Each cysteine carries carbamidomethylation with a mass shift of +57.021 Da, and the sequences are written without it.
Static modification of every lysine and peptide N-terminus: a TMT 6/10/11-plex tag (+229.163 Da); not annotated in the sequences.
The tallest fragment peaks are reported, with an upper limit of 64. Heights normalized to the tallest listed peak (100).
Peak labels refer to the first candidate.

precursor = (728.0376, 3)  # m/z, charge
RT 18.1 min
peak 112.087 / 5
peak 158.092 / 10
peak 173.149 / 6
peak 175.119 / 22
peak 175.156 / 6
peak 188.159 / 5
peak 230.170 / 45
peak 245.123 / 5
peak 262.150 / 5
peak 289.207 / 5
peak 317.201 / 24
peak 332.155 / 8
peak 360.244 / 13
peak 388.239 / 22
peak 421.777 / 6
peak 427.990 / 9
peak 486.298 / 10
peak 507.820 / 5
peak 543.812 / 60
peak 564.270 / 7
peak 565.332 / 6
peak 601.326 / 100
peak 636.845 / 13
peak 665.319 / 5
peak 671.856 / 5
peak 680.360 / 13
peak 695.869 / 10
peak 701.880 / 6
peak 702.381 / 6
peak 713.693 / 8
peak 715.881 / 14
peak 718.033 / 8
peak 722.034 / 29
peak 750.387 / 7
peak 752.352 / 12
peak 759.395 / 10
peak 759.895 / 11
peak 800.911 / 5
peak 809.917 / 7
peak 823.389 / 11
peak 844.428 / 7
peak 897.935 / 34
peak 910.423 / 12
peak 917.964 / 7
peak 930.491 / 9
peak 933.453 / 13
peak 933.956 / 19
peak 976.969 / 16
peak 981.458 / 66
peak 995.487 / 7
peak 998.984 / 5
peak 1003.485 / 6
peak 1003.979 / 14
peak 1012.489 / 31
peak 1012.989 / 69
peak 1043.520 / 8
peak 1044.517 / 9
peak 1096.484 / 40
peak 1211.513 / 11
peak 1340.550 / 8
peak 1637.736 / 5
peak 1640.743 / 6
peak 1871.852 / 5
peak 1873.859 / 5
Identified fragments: 175.119 -> y1 | 262.150 -> y2 | 564.270 -> y5 | 665.319 -> y6 | 752.352 -> y7 | 823.389 -> y8 | 910.423 -> y9 | 981.458 -> y10 | 1096.484 -> y11 | 1211.513 -> y12 | 1340.550 -> y13 | 897.935 -> y15^2 | 933.453 -> y16^2 | 317.201 -> b1 | 388.239 -> b2 | 421.777 -> b4^2 | 486.298 -> b5^2 | 543.812 -> b6^2 | 601.326 -> b7^2 | 636.845 -> b8^2 | 680.360 -> b9^2 | 715.881 -> b10^2 | 759.395 -> b11^2 | 809.917 -> b12^2 | 158.092 -> y1-17 | 245.123 -> y2-17 | 332.155 -> y3-17 | 750.387 -> b11-18^2 | 800.911 -> b12-18^2 | 844.428 -> b13-18^2 | 995.487 -> b16-18^2 | 289.207 -> a1 | 360.244 -> a2 | 722.034 -> parent-18^3 | 112.087 -> R-17 immonium | 230.170 -> whole tag | 759.895 -> b11^2 13C | 933.956 -> y16^2 13C
Best candidate: SAPKEDDASASTSQSSR (99%)
Modified residues: only the fixed ones | Chemical formula: C82[13C]8H150N24[15N]2O36 | From protein: Eukaryotic translation initiation factor 4B (Eif4b, Q8BGD9) | Protein's organism: Mus musculus

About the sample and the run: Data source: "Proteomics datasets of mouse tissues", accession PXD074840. The sample comes from Mus musculus. Proteolysis was carried out with trypsin. Note that the data were acquired on Orbitrap Exploris 240 with HCD fragmentation.